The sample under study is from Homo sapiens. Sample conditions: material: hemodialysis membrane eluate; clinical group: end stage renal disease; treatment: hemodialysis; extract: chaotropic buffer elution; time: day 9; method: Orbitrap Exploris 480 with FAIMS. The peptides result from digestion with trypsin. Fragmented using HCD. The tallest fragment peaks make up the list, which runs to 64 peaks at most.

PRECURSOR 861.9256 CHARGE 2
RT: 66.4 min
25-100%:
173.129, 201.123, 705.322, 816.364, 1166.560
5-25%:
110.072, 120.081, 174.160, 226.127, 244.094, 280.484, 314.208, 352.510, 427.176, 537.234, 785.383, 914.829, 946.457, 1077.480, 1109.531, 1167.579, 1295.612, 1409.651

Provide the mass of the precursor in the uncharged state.
1721.837 Da, which is the difference m/z − 1.00728 multiplied by 2.

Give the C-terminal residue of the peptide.
The residue is lysine (K).

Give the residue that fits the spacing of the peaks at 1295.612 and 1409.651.
The separation is 114.039, consistent with asparagine (N) at residue mass 114.043.

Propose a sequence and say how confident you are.
SLLNEGYLQPAGDMSK - confident, 99%

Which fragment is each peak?
537.234	y5
705.322	y7
946.457	y9
1109.531	y10
1166.560	y11
1295.612	y12
1409.651	y13
201.123	b2
314.208	b3
816.364	y8-NH3
173.129	a2
244.094	NE internal

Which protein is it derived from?
Pleckstrin (PLEK, P08567), residues 183 to 198.

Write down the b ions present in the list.
b2 and b3.